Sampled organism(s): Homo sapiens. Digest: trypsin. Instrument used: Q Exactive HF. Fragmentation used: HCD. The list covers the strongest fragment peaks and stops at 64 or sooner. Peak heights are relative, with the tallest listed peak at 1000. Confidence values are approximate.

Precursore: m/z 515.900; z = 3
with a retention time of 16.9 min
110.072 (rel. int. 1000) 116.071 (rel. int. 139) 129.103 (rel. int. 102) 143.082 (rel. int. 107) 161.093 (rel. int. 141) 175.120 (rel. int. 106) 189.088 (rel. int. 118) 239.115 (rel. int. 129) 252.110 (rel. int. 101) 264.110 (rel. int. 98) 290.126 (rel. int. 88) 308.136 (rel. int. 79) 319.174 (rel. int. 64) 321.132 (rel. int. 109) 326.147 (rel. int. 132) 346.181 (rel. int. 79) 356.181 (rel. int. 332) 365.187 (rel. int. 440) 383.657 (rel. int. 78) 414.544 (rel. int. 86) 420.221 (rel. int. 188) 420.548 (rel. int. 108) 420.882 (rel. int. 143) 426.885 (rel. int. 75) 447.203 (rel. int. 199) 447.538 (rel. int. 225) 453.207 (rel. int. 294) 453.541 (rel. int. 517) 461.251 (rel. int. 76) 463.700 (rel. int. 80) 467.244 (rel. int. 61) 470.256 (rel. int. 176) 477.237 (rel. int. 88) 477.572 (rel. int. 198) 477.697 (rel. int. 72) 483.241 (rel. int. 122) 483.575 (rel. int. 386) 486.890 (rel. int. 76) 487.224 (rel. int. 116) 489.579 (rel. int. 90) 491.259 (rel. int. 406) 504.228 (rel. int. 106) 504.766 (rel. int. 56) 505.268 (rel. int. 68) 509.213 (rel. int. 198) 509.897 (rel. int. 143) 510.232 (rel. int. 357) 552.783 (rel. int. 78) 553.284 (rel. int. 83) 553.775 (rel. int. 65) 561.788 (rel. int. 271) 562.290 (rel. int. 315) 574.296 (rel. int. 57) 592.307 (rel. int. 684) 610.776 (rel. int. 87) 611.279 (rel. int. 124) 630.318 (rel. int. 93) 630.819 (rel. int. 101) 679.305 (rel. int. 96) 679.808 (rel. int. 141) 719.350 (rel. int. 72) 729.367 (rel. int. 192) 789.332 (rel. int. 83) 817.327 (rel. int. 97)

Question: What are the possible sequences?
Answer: STHNS[Phospho]PIHTATGSR
Estimated confidence: firm

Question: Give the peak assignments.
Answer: imm. H 110.07 | a2 161.09 | y1 175.12 | b2 189.09 | internal-TH 239.12 | internal-HN 252.11 | b3-H2O 308.14 | y3 319.17 | b3 326.15 | y7-H2O++ 356.18 | y7++ 365.19 | y4 420.22 | y12+++ 453.21 | y9-H2O++ 461.25 | y9++ 470.26 | b8++ 477.70 | p-H3PO4+++ 483.24 | y13+++ 486.89 | y13+++ M+1 487.22 | y5 491.26 | y10-H3PO4++ 504.77 | y10-H3PO4++ M+1 505.27 | b5-H3PO4 509.21 | p-H2O+++ 509.90 | y11-H3PO4++ 561.79 | y11-H3PO4++ M+1 562.29 | y6-H2O 574.30 | y6 592.31 | y11++ 610.78 | y11++ M+1 611.28 | y12-H3PO4++ 630.32 | y12-H3PO4++ M+1 630.82 | y12++ 679.31 | y12++ M+1 679.81 | b7-H3PO4 719.35 | y7 729.37 | a7 789.33 | b7 817.33